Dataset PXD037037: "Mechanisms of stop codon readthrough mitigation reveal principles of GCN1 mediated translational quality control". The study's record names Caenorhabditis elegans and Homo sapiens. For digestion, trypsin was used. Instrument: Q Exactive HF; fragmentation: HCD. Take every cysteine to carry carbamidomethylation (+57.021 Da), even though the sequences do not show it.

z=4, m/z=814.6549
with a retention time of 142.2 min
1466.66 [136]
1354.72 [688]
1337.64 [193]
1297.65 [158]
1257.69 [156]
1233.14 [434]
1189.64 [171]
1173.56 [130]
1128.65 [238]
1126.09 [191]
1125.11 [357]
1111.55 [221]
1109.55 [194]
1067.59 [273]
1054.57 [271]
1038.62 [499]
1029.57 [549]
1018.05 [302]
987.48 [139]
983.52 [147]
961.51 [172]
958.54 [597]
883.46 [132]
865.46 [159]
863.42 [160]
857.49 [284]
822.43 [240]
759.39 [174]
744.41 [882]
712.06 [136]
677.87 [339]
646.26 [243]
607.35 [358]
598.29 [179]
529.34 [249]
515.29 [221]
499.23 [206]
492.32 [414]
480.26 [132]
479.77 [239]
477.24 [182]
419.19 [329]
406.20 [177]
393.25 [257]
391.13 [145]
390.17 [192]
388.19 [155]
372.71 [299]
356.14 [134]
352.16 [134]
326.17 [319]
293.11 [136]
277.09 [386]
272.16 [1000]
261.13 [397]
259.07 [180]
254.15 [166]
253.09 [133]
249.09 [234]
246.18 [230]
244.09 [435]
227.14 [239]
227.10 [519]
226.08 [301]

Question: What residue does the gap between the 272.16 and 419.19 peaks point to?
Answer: The gap amounts to 147.03; the matching residue is methionine (M) with oxidation at residue mass 147.04.

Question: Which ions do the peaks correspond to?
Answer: 226.08: internal EN-H2O, 227.10: internal PE, 244.09: internal EN, 246.18: y2, 249.09: internal M[Oxidation]E-CO, 253.09: internal HD, 254.15: b3-H2O, 259.07: internal M[Oxidation]E-H2O, 261.13: internal LM[Oxidation], 272.16: b3, 277.09: internal M[Oxidation]E, 326.17: internal PEV, 352.16: internal HDV, 372.71: y6^2, 390.17: internal LM[Oxidation]E, 391.13: internal M[Oxidation]EN, 393.25: y3, 419.19: b4, 479.77: y8^2, 492.32: y4, 499.23: internal HDVF, 515.29: y9^2, 607.35: y5, 677.87: y12^2, 712.06: y18^3, 744.41: y6, 822.43: y21^3, 857.49: y7, 958.54: y8, 961.51: y16^2, 1018.05: y17^2, 1029.57: y9, 1067.59: y18^2, 1125.11: y19^2, 1128.65: y10, 1233.14: y21^2, 1257.69: y11, 1297.65: y22^2

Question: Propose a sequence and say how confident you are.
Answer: SALM[Oxidation]ENESEDVLTRFYPEVATLHDVFVK
Confidence: 0.99
Likely also present: EYLALPAEIVPATIK (2+), giving 293.11: b2, 406.20: b3, 477.24: b4, 529.34: y5, 1038.62: y10